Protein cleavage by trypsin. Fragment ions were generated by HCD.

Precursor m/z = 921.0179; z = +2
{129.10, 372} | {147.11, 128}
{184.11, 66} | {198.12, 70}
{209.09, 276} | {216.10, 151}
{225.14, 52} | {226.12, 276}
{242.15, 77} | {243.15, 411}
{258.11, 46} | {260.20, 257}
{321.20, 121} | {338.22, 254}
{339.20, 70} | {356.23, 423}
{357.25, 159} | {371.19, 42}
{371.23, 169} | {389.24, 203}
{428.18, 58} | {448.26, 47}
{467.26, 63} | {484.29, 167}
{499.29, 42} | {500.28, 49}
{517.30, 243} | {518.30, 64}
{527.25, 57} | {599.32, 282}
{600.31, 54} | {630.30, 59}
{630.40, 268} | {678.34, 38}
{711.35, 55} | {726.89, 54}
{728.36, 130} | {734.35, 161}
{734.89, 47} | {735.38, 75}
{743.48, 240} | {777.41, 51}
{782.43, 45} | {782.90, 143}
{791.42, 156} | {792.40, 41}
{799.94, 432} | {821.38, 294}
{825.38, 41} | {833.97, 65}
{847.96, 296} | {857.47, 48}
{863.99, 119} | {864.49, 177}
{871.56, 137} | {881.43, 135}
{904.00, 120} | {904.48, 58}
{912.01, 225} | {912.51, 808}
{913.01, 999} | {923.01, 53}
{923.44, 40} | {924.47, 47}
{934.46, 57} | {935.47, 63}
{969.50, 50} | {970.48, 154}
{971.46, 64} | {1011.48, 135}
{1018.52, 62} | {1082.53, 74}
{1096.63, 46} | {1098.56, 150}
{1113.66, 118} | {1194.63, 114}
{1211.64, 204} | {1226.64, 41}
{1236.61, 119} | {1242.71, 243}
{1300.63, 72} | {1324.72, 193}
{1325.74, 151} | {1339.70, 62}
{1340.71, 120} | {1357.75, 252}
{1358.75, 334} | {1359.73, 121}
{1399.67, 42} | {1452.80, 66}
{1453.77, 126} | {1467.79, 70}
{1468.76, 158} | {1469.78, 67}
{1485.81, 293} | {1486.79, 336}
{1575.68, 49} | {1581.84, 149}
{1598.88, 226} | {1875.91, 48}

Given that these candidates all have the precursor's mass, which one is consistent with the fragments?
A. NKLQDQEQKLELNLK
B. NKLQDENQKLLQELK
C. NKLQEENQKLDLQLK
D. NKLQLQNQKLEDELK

NKLQDENQKLLQELK, listed as B. The b and y ions that match come to 16 for A, 26 for B, 14 for C and 16 for D.

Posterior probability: 0.99
Peak annotations: y1-H2O (129.10); y1 (147.11); b2-H2O (225.14); b2-NH3 (226.12); internal LQ (242.15); b2 (243.15); internal QE (258.11); y2 (260.20); b3-H2O (338.22); b3-NH3 (339.20); b3 (356.23); y3-H2O (371.23); y3 (389.24); b4-NH3 (467.26); b4 (484.29); y4-H2O (499.29); y4-NH3 (500.28); y4 (517.30); b5 (599.32); b12(2+) (726.89); b6 (728.36); y12-NH3(2+) (734.89); y6 (743.48); b13-NH3(2+) (782.90); b13(2+) (791.42); y13(2+) (799.94); b7-NH3 (825.38); b14(2+) (847.96); y14(2+) (863.99); y14(2+) iso1 (864.49); y7 (871.56); precursor-H2O(2+) (912.01); precursor-NH3(2+) (912.51); precursor-NH3(2+) iso1 (913.01); y9-NH3 (1096.63); b9 (1098.56); y9 (1113.66); b10-NH3 (1194.63); b10 (1211.64); y10 (1242.71); b11 (1324.72); y11-H2O (1339.70); y11-NH3 (1340.71); y11 (1357.75); y11 iso1 (1358.75); b12 (1452.80); y12-H2O (1467.79); y12-NH3 (1468.76); y12 (1485.81); b13 (1581.84); y13 (1598.88)